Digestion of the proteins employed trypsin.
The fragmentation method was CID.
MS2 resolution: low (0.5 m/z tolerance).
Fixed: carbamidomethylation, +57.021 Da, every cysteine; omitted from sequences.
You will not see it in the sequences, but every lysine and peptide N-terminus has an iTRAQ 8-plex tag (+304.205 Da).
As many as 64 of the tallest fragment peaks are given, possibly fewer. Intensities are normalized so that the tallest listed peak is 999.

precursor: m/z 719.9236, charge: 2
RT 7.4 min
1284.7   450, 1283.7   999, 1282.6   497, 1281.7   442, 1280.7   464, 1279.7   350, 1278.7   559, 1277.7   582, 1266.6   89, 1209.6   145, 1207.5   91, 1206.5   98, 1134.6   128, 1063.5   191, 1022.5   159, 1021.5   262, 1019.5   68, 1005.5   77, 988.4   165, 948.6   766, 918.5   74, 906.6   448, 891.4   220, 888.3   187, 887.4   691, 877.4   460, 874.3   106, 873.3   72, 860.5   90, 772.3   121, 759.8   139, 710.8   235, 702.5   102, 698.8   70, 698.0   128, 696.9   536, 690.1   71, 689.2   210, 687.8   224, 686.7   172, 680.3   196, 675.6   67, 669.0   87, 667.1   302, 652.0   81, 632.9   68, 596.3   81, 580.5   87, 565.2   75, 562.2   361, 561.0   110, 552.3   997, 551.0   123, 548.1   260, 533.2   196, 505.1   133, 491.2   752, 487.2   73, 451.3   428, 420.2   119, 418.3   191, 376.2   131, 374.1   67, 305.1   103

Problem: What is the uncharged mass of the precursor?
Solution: 1437.833 Da, which is the difference m/z − 1.00728 multiplied by 2.

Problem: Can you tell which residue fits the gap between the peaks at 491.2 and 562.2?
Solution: Delta = 71.0; match: alanine (A) (residue mass 71.0).

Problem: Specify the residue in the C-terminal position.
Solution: Lysine (K).

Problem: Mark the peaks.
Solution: y1 +K = 451.3, y2 +T = 552.3, y5 +PID = 877.4, y6 +A = 948.6, y7 +D = 1063.5, b1 +A = 376.2, b2 +D = 491.2, b3 +A = 562.2, b5 +PI = 772.3, b6 +D = 887.4, b7 +T = 988.4, precursor-H2O(2+) = 710.8, b6 M+1 = 888.3

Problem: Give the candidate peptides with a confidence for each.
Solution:
1. ADAPIDTK 98%

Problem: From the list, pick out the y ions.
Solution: y1, y2, y5, y6 and y7.